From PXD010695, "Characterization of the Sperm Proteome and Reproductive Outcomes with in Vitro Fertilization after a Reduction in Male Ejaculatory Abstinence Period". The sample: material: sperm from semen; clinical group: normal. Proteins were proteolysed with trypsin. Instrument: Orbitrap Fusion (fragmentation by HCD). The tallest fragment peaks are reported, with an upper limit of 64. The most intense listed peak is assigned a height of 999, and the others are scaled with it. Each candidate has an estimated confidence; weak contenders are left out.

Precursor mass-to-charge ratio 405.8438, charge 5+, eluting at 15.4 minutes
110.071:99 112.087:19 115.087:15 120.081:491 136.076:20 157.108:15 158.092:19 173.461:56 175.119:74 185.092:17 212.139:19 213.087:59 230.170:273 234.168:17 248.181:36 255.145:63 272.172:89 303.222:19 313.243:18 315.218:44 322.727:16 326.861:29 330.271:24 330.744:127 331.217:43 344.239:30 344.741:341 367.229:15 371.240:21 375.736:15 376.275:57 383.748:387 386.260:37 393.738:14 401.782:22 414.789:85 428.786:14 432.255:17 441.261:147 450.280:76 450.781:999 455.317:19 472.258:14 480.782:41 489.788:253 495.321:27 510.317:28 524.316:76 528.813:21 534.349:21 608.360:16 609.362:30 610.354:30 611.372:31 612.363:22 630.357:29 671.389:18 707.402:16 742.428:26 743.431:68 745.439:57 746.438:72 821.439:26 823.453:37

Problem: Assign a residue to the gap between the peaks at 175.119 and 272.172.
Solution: Subtraction gives 97.053, which matches the residue mass of proline (P) (97.053).

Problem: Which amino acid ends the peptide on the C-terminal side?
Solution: R = arginine.

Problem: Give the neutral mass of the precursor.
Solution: 2024.183 Da, where the mass equals 5 times (m/z − 1.00728).

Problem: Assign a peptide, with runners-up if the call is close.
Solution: (+229.16)-TK(+229.16)PDFPDHK(+229.16)PR
ID confidence: firm, 99%
Could also be: none

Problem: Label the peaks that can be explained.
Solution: 110.071 (imm(H)); 112.087 (imm(R-NH3)); 120.081 (imm(F)); 157.108 (y1-H2O); 158.092 (y1-NH3); 175.119 (y1); 185.092 (internal PD-CO); 213.087 (internal PD); 230.170 (cleaved tag); 255.145 (y2-NH3); 272.172 (y2); 303.222 (a1); 315.218 (y3++); 326.861 (y6+++); 331.217 (b1); 344.741 (b2++); 383.748 (y4++); 432.255 (y5-H2O++); 441.261 (y5++); 450.781 (b4++); 455.317 (internal K(+229.16)P); 480.782 (y6-H2O++); 489.788 (y6++); 495.321 (internal HK(+229.16)); 524.316 (b5++); 610.354 (internal DHK(+229.16)); 630.357 (b7++); 707.402 (internal PDHK(+229.16))

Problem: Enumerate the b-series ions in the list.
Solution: b1, b2, b4, b5 and b7.

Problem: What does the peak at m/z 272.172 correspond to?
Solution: The peak at m/z 272.172 is assigned to y2, which represents the last 2 residues (PR), charge 1+.

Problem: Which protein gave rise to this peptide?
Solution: Sterile alpha motif domain-containing protein 15 (SAMD15, Q9P1V8), residues 308 to 318.

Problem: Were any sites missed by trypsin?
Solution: Count: 0.